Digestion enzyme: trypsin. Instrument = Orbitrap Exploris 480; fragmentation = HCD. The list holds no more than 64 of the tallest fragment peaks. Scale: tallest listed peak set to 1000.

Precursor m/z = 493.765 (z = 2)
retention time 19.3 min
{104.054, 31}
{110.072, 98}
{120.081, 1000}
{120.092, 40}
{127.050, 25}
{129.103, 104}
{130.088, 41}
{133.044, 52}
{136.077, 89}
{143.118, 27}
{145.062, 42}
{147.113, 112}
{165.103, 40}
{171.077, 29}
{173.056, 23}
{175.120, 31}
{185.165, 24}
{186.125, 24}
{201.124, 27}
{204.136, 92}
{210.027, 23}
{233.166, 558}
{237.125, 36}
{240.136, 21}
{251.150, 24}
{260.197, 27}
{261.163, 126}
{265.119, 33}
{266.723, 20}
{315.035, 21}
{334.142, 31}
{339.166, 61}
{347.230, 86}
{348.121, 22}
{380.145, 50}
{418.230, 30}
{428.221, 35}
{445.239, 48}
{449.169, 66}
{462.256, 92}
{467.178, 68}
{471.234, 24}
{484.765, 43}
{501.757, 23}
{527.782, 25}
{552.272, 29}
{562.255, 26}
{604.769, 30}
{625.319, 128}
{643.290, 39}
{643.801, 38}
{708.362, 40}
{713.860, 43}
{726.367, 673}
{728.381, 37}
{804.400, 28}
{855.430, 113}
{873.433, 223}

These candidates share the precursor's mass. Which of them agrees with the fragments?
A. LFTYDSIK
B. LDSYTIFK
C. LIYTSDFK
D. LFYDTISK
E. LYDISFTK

A

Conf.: near certain, 99%
Peaks accounted for:
147.113  y1
260.197  y2
347.230  y3
462.256  y4
625.319  y5
726.367  y6
873.433  y7
261.163  b2
129.103  y1-H2O
130.088  y1-NH3
708.362  y6-H2O
855.430  y7-H2O
428.221  y7-H2O(2+)
233.166  a2
201.124  int(SI)
237.125  int(TY-CO)
265.119  int(TY)
380.145  int(TYD)
467.178  int(TYDS)
120.081  imm F
136.077  imm Y